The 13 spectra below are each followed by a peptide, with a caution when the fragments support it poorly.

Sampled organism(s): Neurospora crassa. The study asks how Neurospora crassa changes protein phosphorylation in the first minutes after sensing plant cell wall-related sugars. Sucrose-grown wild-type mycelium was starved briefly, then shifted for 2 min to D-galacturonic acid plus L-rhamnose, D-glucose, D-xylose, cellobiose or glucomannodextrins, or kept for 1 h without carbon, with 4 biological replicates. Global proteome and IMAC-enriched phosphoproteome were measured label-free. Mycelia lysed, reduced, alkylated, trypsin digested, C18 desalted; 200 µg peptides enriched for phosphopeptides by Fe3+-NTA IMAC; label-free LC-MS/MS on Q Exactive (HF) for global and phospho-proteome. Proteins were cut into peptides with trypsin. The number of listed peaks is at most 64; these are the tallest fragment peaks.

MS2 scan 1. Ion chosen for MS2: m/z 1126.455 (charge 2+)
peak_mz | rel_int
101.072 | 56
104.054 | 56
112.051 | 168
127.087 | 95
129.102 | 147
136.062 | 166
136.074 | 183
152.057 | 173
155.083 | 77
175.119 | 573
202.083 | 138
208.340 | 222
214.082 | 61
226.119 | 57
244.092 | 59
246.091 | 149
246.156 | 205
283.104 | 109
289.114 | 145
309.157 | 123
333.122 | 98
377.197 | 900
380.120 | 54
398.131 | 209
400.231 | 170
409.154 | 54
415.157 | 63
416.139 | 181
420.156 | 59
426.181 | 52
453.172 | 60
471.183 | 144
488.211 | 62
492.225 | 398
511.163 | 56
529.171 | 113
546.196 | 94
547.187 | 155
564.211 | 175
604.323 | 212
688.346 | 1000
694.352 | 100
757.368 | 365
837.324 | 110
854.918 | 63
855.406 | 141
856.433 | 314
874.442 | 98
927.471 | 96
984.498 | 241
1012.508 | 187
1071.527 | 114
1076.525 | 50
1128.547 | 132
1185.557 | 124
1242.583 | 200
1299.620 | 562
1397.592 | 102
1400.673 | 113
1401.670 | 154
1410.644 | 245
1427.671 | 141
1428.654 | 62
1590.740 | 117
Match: GSSSNMYQGGGGSGAVS(+79.97)PVDMAR
Match confidence: confident, 99%
Intensity explained: 65% | Backbone bonds with an ion: 7 of 22 | Residues the ladder does not order: G1-M6, Y7-V16, P18-V19
Peak annotations:
- 175.119: y1
- 246.156: y2
- 377.197: y3
- 492.225: y4
- 688.346: y6
- 564.211: b6
- 1397.592: b16
- 757.368: y7-H3PO4
- 856.433: y8-H3PO4
- 927.471: y9-H3PO4
- 984.498: y10-H3PO4
- 1071.527: y11-H3PO4
- 1128.547: y12-H3PO4
- 1242.583: y14-H3PO4
- 1299.620: y15-H3PO4
- 1427.671: y16-H3PO4
- 1590.740: y17-H3PO4
- 214.082: b3-H2O
- 415.157: b5-H2O
- 416.139: b5-NH3
- 546.196: b6-H2O
- 547.187: b6-NH3
- 837.324: b8-H2O
- 202.083: internal SN
- 246.091: internal NM
- 289.114: internal SSN
- 333.122: internal SNM
- 409.154: internal NMY
- 420.156: internal SSNM
- 101.072: imm Q
- 104.054: imm M
- 136.074: imm Y

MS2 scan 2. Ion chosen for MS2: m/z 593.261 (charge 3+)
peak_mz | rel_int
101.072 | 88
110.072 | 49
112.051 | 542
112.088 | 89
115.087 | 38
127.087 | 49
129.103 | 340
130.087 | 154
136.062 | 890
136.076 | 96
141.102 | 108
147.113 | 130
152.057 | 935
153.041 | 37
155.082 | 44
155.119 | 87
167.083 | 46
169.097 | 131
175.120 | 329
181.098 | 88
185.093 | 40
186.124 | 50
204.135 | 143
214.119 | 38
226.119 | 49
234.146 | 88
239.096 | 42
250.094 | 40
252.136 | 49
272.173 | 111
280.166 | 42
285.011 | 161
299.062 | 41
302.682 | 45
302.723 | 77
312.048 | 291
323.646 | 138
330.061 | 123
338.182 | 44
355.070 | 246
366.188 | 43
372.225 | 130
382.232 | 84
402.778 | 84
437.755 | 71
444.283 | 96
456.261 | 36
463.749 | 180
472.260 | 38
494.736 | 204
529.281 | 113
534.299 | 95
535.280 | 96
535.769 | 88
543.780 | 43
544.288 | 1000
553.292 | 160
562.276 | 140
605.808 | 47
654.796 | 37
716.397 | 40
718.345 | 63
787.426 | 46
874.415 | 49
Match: RRS(+79.97)PS(+79.97)IQYEEPAGK
Match confidence: leaning, 75%
Alternative assignments: RRS(+79.97)PSIQY(+79.97)EEPAGK (doubtful, 15%)
These differ only in where the modification sits.
Peak annotations (top candidate):
- 147.113: y1
- 204.135: y2
- 372.225: y4
- 129.103: y1-H2O
- 130.087: y1-NH3
- 186.124: y2-H2O
- 382.232: b3-H3PO4
- 323.646: b5-H3PO4²⁺
- 654.796: b10-H3PO4²⁺
- 101.072: imm Q
- 112.088: imm R-NH3
- 136.076: imm Y

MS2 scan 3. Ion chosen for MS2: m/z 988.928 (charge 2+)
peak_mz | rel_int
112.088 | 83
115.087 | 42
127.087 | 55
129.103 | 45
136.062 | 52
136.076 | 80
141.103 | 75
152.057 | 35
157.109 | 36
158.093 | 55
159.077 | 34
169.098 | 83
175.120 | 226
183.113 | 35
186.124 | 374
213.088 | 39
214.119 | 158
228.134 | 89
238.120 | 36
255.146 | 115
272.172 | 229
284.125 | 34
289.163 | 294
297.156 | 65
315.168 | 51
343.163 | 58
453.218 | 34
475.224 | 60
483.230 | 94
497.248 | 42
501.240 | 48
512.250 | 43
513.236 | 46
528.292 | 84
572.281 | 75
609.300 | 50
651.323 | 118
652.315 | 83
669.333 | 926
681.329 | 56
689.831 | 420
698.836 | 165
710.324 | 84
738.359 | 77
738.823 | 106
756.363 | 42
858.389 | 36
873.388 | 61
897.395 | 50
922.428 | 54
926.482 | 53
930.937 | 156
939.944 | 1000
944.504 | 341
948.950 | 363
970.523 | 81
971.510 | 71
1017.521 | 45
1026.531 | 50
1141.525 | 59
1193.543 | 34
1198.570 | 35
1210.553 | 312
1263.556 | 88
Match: LNSADYGYTRS(+79.97)PPGEGGR
Match confidence: confident, 98%
Intensity explained: 54% | Backbone bonds with an ion: 9 of 17 | Residues the ladder does not order: L1-N2, A4-D5, Y6-R10, G14-E15
Peak annotations:
- 175.120: y1
- 289.163: y3
- 475.224: y5
- 572.281: y6
- 669.333: y7
- 738.823: y13²⁺
- 228.134: b2
- 315.168: b3
- 501.240: b5
- 1141.525: b10
- 157.109: y1-H2O
- 158.093: y1-NH3
- 651.323: y7-H2O
- 652.315: y7-NH3
- 738.359: y8-H3PO4
- 689.831: y13-H3PO4²⁺
- 297.156: b3-H2O
- 1210.553: b11-H3PO4
- 939.944: p-H3PO4²⁺
- 159.077: internal SA
- 284.125: internal PGE
- 112.088: imm R-NH3
- 136.076: imm Y

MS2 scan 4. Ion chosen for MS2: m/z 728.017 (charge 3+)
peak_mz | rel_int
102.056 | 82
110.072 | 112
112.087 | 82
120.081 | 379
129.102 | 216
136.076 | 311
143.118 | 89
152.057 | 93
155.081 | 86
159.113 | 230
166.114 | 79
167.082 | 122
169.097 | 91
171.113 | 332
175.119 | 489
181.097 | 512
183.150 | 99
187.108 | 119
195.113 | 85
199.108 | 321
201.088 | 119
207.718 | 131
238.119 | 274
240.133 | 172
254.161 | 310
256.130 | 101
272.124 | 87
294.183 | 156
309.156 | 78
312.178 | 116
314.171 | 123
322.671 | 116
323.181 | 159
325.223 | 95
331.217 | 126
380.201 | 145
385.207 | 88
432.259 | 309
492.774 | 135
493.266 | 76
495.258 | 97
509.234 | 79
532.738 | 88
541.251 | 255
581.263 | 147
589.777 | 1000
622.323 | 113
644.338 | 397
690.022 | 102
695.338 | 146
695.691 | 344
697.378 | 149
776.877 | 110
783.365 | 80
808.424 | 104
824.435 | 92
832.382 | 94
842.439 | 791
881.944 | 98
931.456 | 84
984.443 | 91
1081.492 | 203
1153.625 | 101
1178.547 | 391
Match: GLS(+79.97)INSDYVPTLPTPDLSGR
Match confidence: tentative, 50%
Alternative assignments: GLSINS(+79.97)DYVPTLPTPDLSGR (doubtful, 35%); something unlisted (doubtful, 15%)
These differ only in where the modification sits.
Peak annotations (top candidate):
- 175.119: y1
- 432.259: y4
- 644.338: y6
- 322.671: y6²⁺
- 842.439: y8
- 1153.625: y11
- 171.113: b2
- 824.435: y8-H2O
- 240.133: b3-H3PO4
- 832.382: b8-H3PO4
- 931.456: b9-H3PO4
- 143.118: a2
- 112.087: imm R-NH3
- 136.076: imm Y

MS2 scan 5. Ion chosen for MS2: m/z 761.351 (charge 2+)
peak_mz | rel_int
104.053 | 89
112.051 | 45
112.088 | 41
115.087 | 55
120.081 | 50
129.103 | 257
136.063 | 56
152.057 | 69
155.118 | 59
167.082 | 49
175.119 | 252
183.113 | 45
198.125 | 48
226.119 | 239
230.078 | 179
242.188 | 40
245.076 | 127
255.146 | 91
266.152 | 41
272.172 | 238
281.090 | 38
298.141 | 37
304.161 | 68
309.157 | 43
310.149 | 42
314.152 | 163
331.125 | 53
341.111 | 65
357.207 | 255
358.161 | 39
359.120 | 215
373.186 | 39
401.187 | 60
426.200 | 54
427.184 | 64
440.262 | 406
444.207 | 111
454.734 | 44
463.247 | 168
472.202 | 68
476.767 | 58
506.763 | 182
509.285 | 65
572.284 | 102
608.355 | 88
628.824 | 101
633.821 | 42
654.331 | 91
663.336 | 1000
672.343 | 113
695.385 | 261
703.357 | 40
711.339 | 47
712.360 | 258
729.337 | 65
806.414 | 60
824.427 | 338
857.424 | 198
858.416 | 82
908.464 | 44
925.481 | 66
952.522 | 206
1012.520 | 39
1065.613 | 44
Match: GGDELKESVS(+79.97)PAPR
Match confidence: fairly confident, 95%
Intensity explained: 41% | Backbone bonds with an ion: 7 of 13 | Residues the ladder does not order: G1-D3, K6-E7, S8-S10, P11-A12
Peak annotations:
- 175.119: y1
- 272.172: y2
- 440.262: y4
- 230.078: b3
- 359.120: b4
- 472.202: b5
- 729.337: b7
- 255.146: y2-NH3
- 509.285: y5-H3PO4
- 608.355: y6-H3PO4
- 695.385: y7-H3PO4
- 824.427: y8-H3PO4
- 952.522: y9-H3PO4
- 476.767: y9-H3PO4²⁺
- 1065.613: y10-H3PO4
- 341.111: b4-H2O
- 331.125: a4
- 444.207: a5
- 712.360: p-H3PO4²⁺
- 266.152: internal PAP
- 358.161: internal DEL
- 112.088: imm R-NH3

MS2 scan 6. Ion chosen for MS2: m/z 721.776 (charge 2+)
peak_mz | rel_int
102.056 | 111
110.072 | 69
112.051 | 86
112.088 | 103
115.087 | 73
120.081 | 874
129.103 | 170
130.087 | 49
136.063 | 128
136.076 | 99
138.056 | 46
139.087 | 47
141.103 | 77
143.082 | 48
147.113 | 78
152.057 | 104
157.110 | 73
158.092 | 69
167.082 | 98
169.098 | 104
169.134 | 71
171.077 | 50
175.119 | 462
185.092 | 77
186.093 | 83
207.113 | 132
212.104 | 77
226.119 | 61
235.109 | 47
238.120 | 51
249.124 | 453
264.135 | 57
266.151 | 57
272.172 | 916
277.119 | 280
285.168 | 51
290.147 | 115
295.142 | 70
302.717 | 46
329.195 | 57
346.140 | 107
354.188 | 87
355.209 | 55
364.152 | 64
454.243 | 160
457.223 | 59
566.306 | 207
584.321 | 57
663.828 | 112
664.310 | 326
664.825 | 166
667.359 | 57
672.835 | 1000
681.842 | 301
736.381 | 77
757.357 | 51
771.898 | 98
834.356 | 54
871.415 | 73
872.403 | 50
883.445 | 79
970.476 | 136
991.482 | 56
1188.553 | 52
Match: FESFS(+79.97)TPNT(+79.97)PR
Match confidence: leaning, 65%
Alternative assignments: FESFST(+79.97)PNT(+79.97)PR (doubtful, 20%); FESFS(+79.97)T(+79.97)PNTPR (doubtful, 10%)
These differ only in where the modification sits.
Peak annotations (top candidate):
- 175.119: y1
- 272.172: y2
- 277.119: b2
- 364.152: b3
- 157.110: y1-H2O
- 158.092: y1-NH3
- 355.209: y3-H3PO4
- 566.306: y5-H3PO4
- 667.359: y6-H3PO4
- 834.356: y7-H3PO4
- 346.140: b3-H2O
- 249.124: a2
- 102.056: imm E
- 112.088: imm R-NH3
- 120.081: imm F

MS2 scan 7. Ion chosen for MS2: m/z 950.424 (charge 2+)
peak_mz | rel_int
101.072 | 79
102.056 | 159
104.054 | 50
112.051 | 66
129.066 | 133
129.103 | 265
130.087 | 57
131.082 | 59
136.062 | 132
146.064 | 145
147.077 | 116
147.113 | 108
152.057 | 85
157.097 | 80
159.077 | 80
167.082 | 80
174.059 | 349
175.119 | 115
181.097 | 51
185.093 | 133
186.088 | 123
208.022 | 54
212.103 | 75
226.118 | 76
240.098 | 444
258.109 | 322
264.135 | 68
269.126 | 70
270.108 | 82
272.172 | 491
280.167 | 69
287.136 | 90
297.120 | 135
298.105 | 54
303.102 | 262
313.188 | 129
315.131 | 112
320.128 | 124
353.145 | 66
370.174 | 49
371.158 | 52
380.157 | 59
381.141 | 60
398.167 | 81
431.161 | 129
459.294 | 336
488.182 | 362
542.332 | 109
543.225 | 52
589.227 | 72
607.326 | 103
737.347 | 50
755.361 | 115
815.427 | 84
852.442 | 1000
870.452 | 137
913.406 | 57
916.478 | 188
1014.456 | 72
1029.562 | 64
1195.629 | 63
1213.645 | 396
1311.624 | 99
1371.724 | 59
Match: (+42.01)-MEQGTPSITGSET(+79.97)PSKK
Match confidence: fairly confident, 95%
Intensity explained: 46% | Backbone bonds with an ion: 9 of 16 | Residues the ladder does not order: P6-I8, G10-T13, P14-K16
Peak annotations:
- 147.113: y1
- 459.294: y4
- 913.406: y8
- 1014.456: y9
- 1311.624: y12
- 174.059: b1
- 303.102: b2
- 431.161: b3
- 488.182: b4
- 589.227: b5
- 129.103: y1-H2O
- 130.087: y1-NH3
- 542.332: y5-H3PO4
- 815.427: y8-H3PO4
- 916.478: y9-H3PO4
- 1029.562: y10-H3PO4
- 1213.645: y12-H3PO4
- 607.326: y12-H3PO4²⁺
- 1371.724: y14-H3PO4
- 146.064: a1
- 269.126: internal QGT-H2O
- 287.136: internal QGT
- 297.120: internal EQG-H2O
- 313.188: internal PSK
- 315.131: internal EQG
- 101.072: imm Q
- 102.056: imm E
- 104.054: imm M

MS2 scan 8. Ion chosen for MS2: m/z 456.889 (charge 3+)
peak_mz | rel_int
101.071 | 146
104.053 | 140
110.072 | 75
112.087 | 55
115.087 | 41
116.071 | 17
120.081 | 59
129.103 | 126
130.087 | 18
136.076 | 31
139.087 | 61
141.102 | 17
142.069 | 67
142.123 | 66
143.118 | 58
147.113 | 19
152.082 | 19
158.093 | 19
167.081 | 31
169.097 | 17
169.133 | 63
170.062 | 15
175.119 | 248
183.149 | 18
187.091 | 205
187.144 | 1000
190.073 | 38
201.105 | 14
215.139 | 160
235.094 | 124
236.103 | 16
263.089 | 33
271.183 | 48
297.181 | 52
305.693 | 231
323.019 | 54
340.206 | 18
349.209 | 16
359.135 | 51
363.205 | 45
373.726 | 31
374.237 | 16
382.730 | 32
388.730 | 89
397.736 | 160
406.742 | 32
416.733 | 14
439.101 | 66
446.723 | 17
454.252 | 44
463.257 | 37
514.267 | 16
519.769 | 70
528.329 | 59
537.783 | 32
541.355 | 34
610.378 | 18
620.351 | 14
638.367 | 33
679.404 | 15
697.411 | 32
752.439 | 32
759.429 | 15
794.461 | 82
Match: TIMMPSS(+79.97)PIRR
Match confidence: confident, 98%
Intensity explained: 54% | Backbone bonds with an ion: 4 of 10 | Residues the ladder does not order: T1-I2, P5-S7, P8-R10
Peak annotations:
- 175.119: y1
- 541.355: y4
- 271.183: y4²⁺
- 446.723: y7²⁺
- 215.139: b2
- 158.093: y1-NH3
- 610.378: y5-H3PO4
- 305.693: y5-H3PO4²⁺
- 697.411: y6-H3PO4
- 349.209: y6-H3PO4²⁺
- 794.461: y7-H3PO4
- 397.736: y7-H3PO4²⁺
- 463.257: y8-H3PO4²⁺
- 187.144: a2
- 235.094: internal MM-CO
- 263.089: internal MM
- 104.053: imm M
- 112.087: imm R-NH3

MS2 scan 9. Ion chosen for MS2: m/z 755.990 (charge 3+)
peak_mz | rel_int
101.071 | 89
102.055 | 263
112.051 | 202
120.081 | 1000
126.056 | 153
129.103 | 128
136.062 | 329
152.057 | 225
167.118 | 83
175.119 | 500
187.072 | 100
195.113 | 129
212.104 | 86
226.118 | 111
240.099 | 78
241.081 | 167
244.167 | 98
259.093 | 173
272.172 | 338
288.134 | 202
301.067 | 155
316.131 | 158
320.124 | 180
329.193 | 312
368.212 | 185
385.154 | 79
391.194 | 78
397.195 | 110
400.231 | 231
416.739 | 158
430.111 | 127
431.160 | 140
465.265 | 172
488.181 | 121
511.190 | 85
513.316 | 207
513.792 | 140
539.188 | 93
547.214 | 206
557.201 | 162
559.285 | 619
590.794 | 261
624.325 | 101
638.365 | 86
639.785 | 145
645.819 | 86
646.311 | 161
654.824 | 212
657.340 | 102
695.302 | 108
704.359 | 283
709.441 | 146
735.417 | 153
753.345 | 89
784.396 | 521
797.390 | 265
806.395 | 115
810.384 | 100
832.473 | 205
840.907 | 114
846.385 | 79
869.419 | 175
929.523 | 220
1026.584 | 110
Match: (-17.03)-QGFDGSGEVQGRNS(+79.97)PQPASER
Match confidence: confident, 99%
Intensity explained: 50% | Backbone bonds with an ion: 10 of 20 | Residues the ladder does not order: Q1-F3, G7-E8, V9-Q10, G11-S14, P15-Q16, P17-A18, S19-E20
Peak annotations:
- 175.119: y1
- 391.194: y3
- 559.285: y5
- 784.396: y7
- 639.785: y11²⁺
- 753.345: y13²⁺
- 846.385: y15²⁺
- 316.131: b3
- 431.160: b4
- 488.181: b5
- 590.794: y11-H3PO4²⁺
- 654.824: y12-H3PO4²⁺
- 695.302: y12-NH3²⁺
- 704.359: y13-H3PO4²⁺
- 797.390: y15-H3PO4²⁺
- 840.907: y16-H3PO4²⁺
- 869.419: y17-H3PO4²⁺
- 557.201: b6-H2O
- 288.134: a3
- 187.072: internal GE
- 226.118: internal PQ
- 320.124: internal GFD
- 101.071: imm Q
- 102.055: imm E
- 120.081: imm F

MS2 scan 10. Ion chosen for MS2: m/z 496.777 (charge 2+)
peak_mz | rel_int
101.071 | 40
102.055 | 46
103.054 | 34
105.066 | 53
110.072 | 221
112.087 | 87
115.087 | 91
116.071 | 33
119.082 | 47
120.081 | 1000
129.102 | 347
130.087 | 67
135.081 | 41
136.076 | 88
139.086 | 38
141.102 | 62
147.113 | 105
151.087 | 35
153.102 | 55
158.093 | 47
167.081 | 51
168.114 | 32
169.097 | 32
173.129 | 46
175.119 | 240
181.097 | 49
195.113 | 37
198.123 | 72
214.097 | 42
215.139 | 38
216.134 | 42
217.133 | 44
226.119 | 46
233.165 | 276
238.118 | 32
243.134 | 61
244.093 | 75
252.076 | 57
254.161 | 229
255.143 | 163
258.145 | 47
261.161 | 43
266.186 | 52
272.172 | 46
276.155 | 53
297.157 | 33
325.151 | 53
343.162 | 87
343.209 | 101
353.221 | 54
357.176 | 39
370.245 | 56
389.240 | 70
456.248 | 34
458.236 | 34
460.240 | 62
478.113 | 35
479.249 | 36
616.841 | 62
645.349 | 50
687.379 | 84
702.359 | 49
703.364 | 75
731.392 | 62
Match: FLENVLEK isolated at M+1
Match confidence: doubtful, 25%
Alternative assignments: KELGSLMSK (doubtful, 20%); something unlisted (tentative, 55%)
Another sequence also explains some of the peaks.
Peak annotations (top candidate):
- 147.113: y1
- 276.155: y2
- 389.240: y3
- 731.392: y6
- 261.161: b2
- 129.102: y1-H2O
- 130.087: y1-NH3
- 258.145: y2-H2O
- 233.165: a2
- 325.151: internal ENV-H2O
- 343.162: internal ENV
- 357.176: internal LEN
- 456.248: internal LENV
- 102.055: imm E
- 120.081: imm F

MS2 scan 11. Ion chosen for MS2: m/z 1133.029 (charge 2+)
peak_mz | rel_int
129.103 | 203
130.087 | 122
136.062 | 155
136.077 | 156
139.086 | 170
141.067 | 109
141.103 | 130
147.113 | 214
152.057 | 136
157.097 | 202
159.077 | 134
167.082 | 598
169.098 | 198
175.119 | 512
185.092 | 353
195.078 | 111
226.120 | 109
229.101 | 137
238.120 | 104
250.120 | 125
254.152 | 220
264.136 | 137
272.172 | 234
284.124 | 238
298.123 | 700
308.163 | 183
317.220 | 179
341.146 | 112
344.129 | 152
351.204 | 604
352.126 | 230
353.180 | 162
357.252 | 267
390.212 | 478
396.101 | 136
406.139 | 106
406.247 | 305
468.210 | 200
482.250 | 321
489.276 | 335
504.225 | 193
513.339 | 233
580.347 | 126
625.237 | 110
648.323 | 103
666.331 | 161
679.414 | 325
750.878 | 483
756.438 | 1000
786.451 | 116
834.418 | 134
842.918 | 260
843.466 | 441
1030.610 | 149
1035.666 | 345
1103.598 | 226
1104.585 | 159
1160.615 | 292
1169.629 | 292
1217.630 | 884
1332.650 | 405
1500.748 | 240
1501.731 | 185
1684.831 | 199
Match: no peptide assigned

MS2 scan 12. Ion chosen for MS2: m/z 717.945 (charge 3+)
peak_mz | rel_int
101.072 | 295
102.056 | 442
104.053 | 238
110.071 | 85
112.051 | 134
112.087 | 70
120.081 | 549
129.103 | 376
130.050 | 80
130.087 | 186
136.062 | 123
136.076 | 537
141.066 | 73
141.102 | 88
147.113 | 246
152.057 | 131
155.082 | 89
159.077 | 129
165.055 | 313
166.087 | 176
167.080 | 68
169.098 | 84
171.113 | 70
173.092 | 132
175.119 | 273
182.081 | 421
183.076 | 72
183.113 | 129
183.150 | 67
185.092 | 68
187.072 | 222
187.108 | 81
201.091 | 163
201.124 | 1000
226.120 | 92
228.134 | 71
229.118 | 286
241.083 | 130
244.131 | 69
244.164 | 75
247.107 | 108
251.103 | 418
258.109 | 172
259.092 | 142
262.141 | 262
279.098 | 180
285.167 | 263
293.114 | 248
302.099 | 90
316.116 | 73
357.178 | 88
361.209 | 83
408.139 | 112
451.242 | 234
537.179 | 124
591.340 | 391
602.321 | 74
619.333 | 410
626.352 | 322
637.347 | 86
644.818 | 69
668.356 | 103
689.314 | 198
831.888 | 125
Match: none found

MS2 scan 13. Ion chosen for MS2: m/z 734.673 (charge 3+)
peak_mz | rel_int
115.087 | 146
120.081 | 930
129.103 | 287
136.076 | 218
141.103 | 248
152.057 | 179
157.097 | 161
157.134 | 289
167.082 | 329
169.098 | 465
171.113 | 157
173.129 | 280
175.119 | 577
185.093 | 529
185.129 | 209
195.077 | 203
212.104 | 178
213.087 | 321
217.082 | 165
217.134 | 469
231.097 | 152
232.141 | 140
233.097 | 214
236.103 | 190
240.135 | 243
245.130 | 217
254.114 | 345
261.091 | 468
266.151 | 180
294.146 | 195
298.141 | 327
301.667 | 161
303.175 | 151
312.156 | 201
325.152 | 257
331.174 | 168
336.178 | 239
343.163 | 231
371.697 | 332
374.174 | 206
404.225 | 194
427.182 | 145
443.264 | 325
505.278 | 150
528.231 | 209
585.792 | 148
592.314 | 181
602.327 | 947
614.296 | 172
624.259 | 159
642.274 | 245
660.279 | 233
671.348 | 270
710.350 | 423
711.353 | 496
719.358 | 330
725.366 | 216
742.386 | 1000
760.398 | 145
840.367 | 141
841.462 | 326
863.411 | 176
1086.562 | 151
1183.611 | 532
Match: no peptide assigned